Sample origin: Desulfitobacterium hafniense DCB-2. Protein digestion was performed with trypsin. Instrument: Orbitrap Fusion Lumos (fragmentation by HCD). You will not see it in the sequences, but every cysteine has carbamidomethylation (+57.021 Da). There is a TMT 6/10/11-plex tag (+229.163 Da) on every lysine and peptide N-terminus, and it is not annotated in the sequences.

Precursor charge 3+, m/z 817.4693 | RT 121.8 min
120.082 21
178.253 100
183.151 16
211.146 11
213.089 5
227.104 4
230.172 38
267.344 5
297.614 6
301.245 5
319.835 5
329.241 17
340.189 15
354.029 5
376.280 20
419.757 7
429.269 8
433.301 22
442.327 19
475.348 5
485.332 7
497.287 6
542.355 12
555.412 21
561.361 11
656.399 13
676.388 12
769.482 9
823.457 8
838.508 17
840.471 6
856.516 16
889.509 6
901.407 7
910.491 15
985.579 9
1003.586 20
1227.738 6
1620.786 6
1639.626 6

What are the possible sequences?
* QALNLSFPIEVVSFDQGK: high

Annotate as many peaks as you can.
120.082 imm F; 230.172 intact tag; 340.189 internal-PIE; 376.280 y1; 429.269 b2; 433.301 y2; 542.355 b3; 561.361 y3; 656.399 b4; 676.388 y4; 769.482 b5; 823.457 y5; 838.508 b6-H2O; 856.516 b6; 910.491 y6; 985.579 b7-H2O; 1003.586 b7

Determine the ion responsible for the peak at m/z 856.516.
The annotation at m/z 856.516 is b6, which stands for the first 6 residues (QALNLS), charge 1+.

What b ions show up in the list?
b2, b3, b4, b5, b6 and b7.